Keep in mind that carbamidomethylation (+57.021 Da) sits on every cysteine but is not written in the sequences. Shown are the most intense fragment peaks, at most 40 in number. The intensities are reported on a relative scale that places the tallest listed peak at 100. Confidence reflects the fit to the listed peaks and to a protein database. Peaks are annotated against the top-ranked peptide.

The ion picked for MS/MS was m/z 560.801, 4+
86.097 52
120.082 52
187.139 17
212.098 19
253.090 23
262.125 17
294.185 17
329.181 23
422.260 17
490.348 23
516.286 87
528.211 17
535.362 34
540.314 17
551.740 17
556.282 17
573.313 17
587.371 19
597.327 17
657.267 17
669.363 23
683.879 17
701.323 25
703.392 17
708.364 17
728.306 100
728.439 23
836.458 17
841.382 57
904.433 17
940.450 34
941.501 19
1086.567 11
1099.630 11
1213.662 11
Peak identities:
516.286: y5
728.439: y7
528.211: b5
657.267: b6
728.306: b7
841.382: b8
940.450: b9
597.327: y6-H2O
86.097: immonium L/I
120.082: immonium F
Possible peptides:
#1 FDHGAEAIVPTLFNLVPNSAK, probability 90%
Backbone bonds with an ion: 7 of 20
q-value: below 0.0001
Protein match: CLIP-associating protein 2 (CLASP2, O75122)
Protein positions: 171-191
Protein's organism: Homo sapiens
Measured neutral mass: 2239.175 Da
Order taken from the database: F1-A5, P10-N14, L15-V16, P17-K21

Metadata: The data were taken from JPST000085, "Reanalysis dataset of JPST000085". The sample was sourced from Homo sapiens. Sample details: strain: 585A1 induced pluripotent stem cell line; material: cells. The protease here was trypsin. Measured on TripleTOF 5600.